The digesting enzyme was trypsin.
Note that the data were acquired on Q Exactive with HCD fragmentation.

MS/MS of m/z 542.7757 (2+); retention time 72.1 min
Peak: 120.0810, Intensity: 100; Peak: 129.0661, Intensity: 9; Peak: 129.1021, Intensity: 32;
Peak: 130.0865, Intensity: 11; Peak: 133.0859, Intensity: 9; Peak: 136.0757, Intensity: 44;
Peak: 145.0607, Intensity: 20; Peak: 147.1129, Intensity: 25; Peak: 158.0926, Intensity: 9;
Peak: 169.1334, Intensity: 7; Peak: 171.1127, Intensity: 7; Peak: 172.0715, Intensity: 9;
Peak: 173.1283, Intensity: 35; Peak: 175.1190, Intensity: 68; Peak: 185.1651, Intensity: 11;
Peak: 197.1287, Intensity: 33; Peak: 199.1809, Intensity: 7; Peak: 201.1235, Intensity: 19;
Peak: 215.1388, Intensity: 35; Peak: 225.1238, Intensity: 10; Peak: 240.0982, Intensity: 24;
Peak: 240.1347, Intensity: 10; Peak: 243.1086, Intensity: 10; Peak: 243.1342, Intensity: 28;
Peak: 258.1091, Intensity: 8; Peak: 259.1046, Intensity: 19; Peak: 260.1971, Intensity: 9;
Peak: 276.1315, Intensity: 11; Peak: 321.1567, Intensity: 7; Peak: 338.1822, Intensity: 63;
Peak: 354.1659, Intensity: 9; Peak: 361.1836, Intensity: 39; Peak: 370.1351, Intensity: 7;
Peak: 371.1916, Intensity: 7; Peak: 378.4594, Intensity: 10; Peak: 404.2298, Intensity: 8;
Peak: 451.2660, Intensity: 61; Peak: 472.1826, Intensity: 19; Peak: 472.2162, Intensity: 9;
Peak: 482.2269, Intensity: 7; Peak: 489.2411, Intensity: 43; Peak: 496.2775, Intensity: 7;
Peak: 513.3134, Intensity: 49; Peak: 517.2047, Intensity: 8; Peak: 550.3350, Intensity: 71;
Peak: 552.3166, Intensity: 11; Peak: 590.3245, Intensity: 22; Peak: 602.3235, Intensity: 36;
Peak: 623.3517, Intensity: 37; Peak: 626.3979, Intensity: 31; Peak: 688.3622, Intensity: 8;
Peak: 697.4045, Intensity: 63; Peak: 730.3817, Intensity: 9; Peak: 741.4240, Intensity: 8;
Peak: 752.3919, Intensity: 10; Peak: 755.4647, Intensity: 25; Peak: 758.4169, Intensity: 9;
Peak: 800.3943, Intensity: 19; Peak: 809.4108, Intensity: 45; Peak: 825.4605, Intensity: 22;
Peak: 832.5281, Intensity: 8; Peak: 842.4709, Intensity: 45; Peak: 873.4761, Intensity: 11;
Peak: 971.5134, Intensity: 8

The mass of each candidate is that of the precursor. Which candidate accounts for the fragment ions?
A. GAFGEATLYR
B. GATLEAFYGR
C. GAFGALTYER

Choose A, GAFGEATLYR. Number of matched b and y ions: 9 for A, 2 for B and 5 for C.

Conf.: 99%
Matched peaks:
m/z 120.0810: F immonium
m/z 129.0661: b2
m/z 136.0757: Y immonium
m/z 158.0926: y1-NH3
m/z 175.1190: y1
m/z 240.0982: int. GEA-H2O
m/z 258.1091: int. GEA
m/z 276.1315: b3
m/z 321.1567: y2-NH3
m/z 338.1822: y2
m/z 451.2660: y3
m/z 552.3166: y4
m/z 623.3517: y5
m/z 752.3919: y6
m/z 809.4108: y7